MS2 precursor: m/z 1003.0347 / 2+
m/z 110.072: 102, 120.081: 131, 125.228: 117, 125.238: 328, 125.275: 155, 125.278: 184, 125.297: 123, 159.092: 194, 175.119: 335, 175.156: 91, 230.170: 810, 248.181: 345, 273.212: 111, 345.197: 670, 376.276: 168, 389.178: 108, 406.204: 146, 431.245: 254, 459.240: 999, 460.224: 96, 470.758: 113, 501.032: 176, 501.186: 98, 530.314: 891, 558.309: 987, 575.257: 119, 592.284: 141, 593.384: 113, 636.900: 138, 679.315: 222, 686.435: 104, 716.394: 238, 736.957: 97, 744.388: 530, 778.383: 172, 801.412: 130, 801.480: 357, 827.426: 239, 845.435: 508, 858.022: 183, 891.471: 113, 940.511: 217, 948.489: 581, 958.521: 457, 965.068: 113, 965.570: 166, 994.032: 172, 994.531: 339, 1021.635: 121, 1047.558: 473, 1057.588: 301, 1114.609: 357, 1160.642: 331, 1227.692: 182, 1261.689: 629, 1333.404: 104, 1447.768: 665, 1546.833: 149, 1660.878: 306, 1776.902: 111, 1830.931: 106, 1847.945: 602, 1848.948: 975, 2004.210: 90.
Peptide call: (tmt)-DNVWTLVGIVSWGSSR, high, 99%
Chemical formula: C88[13C]4H142N23[15N]O26
Matched intensity: 69%
Cleavages seen: 13 of 15
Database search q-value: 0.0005
Fragment assignments: y(1)+ at 175.119 | y(4)+ at 406.204 | y(5)+ at 592.284 | y(6)+ at 679.315 | y(7)+ at 778.383 | y(8)+ at 891.471 | y(9)+ at 948.489 | y(10)+ at 1047.558 | y(11)+ at 1160.642 | y(12)+ at 1261.689 | y(13)+ at 1447.768 | y(14)+ at 1546.833 | y(15)+ at 1660.878 | b(1)+ at 345.197 | b(2)+ at 459.240 | b(3)+ at 558.309 | b(4)+ at 744.388 | b(5)+ at 845.435 | b(6)+ at 958.521 | b(7)+ at 1057.588 | b(8)+ at 1114.609 | b(9)+ at 1227.692 | y(4)-NH3+ at 389.178 | y(5)-NH3+ at 575.257 | b(5)-H2O+ at 827.426 | b(6)-H2O+ at 940.511 | a(2)+ at 431.245 | a(3)+ at 530.314 | a(4)+ at 716.394 | precursor-H2O++ at 994.032 | precursor-NH3++ at 994.531 | Imm-W at 159.092 | whole tag at 230.170

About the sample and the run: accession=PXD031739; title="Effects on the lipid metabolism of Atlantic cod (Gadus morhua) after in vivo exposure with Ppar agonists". This one is from Gadus morhua. Sample details: material: liver. Protein cleavage by trypsin. Acquisition: HCD on Q Exactive.